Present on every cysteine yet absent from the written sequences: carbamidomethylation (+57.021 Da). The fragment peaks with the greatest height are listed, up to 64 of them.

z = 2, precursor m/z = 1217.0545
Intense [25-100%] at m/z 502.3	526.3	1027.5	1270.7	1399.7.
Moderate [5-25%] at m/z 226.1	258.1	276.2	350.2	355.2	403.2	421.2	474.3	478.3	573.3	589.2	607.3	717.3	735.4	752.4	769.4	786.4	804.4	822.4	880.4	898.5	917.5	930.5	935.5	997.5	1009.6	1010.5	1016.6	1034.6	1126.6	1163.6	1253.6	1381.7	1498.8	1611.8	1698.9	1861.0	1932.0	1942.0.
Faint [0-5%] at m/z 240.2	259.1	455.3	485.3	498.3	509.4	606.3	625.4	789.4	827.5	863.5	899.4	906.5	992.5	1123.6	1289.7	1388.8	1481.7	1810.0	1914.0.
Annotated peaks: b2-H2O (240.2), b2 (258.1), y2 (276.2), b3-H2O (403.2), b3 (421.2), b4-H2O (474.3), y4-NH3 (485.3), y4 (502.3), y5 (573.3), b5-H2O (589.2), b6-H2O (717.3), b6 (735.4), b7-H2O (804.4), b7 (822.4), b8-H2O (917.5), y8 (930.5), b8 (935.5), y9-H2O (1009.6), y9-NH3 (1010.5), b9-H2O (1016.6), y9 (1027.5), b9 (1034.6), y10 (1126.6), b10 (1163.6), y12-NH3 (1253.6), y12 (1270.7), b12-H2O (1289.7), y13-H2O (1381.7), b13-H2O (1388.8), y13 (1399.7), y14-NH3 (1481.7), y14 (1498.8), y15 (1611.8), y16 (1698.9), y17-NH3 (1810.0), b17 (1861.0), b18-H2O (1914.0), b18 (1932.0), y18 (1942.0)
Interpretation: EQYADQSLVEGSVPKNDAPEQE [99%]
Modifications: none
Theoretical neutral mass: 2432.0979 Da
Error: -1.4 ppm
Share of listed intensity explained: 73%
Observed mass: 2432.094 Da
Order not shown by the fragments: E1-Q2, D5-Q6, G11-S12, K15-D17, P19-E20, Q21-E22

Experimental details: Conditions of this sample: run type: fraction series; organism: Candidatus Nanohaloarchaeum antarcticus with Halorubrum lacusprofundi (enrichment co-culture); material: cells (whole cell protein extract); extract: SDS-PAGE gel slice, in-gel trypsin digest; fraction: gel slice 52-95 kDa. Peptides were produced with trypsin as the protease. MS instrument: Orbitrap Fusion Lumos. Expect fragment mass errors of up to 0.5 m/z.